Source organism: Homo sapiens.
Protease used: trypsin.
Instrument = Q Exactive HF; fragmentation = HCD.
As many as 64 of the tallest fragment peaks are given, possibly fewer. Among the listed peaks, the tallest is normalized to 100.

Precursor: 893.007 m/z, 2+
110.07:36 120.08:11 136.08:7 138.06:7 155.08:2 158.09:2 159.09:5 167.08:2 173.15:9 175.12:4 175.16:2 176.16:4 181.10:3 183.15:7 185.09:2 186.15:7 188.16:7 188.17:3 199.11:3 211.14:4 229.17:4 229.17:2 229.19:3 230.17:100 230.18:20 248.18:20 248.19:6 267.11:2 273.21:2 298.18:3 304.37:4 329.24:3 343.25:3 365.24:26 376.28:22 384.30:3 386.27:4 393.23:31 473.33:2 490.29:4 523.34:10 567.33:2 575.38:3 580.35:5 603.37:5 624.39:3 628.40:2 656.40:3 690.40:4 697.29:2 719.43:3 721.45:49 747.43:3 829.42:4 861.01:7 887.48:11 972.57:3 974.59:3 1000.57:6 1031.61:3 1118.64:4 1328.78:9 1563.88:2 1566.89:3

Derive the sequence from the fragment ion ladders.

With a charge of 2+, the precursor at m/z 893.007 amounts to 1783.999 Da as a neutral molecule.

Reading the y ions from the C-terminus, with water plus a proton (19.018) as the start:
y1 376.28: +357.26 = K(+229.16)
y2 523.34: +147.06 = F
y3 624.39: +101.05 = T
y4 721.45: +97.06 = P
From the last y ion to the whole peptide (MH+): 1063.56 = an unassigned stretch

b series | from N-terminus | start H+ (1.007):
b1 393.23: +392.22 = Y with the terminal +229.16
b2 490.29: +97.06 = P
b3 603.37: +113.08 = L/I
b4 690.40: +87.03 = S
b5 747.43: +57.03 = G

Joining the ladders at b 747.43 and y 721.45: 317.13 = possibly M + W (order not shown)

What the steps support is [TMT6plex]-YPLSG<gap 317.13>PTFK[TMT6plex]; they leave the rest open. Read L as L or I.

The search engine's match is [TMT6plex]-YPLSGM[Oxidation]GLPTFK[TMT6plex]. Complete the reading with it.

The gap of 317.13 is M[Oxidation]GL, calculated 317.141.
Whole peptide: calculated 1783.995 Da, measured 1783.999.

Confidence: 99%
What each peak is: 376.28 = y1; 523.34 = y2; 624.39 = y3; 721.45 = y4; 393.23 = b1; 490.29 = b2; 603.37 = b3; 690.40 = b4; 747.43 = b5; 974.59 = y7-CH4SO; 1031.61 = y8-CH4SO; 1118.64 = y9-CH4SO; 1328.78 = y11-CH4SO; 887.48 = b7-CH4SO; 1000.57 = b8-CH4SO; 365.24 = a1; 575.38 = a3; 719.43 = a5; 861.01 = precursor-CH4SO 2+; 298.18 = internal PLS; 120.08 = imm(F); 136.08 = imm(Y); 230.17 = tag ion